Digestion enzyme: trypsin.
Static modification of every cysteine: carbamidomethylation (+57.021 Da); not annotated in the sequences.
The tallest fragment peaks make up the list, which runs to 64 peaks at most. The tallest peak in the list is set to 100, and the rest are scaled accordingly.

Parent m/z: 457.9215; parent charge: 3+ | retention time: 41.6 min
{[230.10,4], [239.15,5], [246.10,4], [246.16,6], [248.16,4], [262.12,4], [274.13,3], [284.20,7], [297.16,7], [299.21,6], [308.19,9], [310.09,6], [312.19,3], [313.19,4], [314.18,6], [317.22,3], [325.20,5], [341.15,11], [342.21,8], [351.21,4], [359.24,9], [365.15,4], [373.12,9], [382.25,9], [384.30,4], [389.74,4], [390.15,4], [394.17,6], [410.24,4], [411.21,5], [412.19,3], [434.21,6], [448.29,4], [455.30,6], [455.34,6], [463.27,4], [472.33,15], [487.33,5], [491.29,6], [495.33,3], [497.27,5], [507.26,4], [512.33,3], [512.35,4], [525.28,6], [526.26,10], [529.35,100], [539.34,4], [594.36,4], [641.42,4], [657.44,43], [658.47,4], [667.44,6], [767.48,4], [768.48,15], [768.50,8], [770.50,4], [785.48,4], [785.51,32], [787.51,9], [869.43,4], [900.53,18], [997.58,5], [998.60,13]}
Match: TICPDQKGLIAR
Probability correct: 0.99
Modifications: only the fixed ones; Calculated monoisotopic mass: 1370.7340 Da; Intensity explained: 58%; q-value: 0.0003; Precursor neutral mass: 1370.743 Da
Assignments:
  529.35 y(5)
  657.44 y(6)
  785.51 y(7)
  900.53 y(8)
  472.33 y(4)
  768.48 y(7)-NH3
  341.15 internal PDQ
  526.26 internal PDQKG
  359.24 y(3)
  373.12 internal CPD
  342.21 y(3)-NH3
  284.20 internal GLI
  314.18 internal QKG
  299.21 internal KGL
  246.16 y(2)
  455.30 y(4)-NH3
  997.58 y(9)
  507.26 b(9) 2+
  274.13 internal IC